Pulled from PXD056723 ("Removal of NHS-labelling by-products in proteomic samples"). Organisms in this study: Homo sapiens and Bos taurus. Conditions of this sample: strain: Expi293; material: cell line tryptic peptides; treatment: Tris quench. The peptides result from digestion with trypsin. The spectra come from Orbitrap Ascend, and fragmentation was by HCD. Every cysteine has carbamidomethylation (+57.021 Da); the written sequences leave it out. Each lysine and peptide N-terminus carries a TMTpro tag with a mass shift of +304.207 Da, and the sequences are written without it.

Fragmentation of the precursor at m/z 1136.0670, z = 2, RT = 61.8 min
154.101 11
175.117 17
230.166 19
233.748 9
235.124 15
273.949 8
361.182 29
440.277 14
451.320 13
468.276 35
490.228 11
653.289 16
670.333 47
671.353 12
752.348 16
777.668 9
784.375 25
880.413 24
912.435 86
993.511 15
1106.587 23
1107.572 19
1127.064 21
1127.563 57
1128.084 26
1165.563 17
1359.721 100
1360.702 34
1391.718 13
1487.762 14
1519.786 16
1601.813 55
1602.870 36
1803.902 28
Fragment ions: y(1) (175.117) | y(3) (361.182) | y(4) (490.228) | y(5) (653.289) | y(6) (752.348) | y(7) (880.413) | y(8) (993.511) | y(9) (1106.587) | y(12) (1359.721) | y(13) (1487.762) | y(14) (1601.813) | y(16) (1803.902) | b(1) (468.276) | b(3) (670.333) | b(4) (784.375) | b(5) (912.435) | b(8) (1165.563) | b(11) (1519.786) | y(12)-H2O(2+) (671.353) | a(1) (440.277) | precursor-H2O(2+) (1127.064) | precursor-NH3(2+) (1127.563)
Proposed peptide: YSDNQPGVLIQVYEGER [99%]
Modified residues: only the fixed ones | Molecular formula: C94[13C]7H156N24[15N]2O33 | Calculated mass: 2270.1504 Da | Intensity explained: 76% | Order not fixed by the main ion series: S2-D3, P6-V8, G15-E16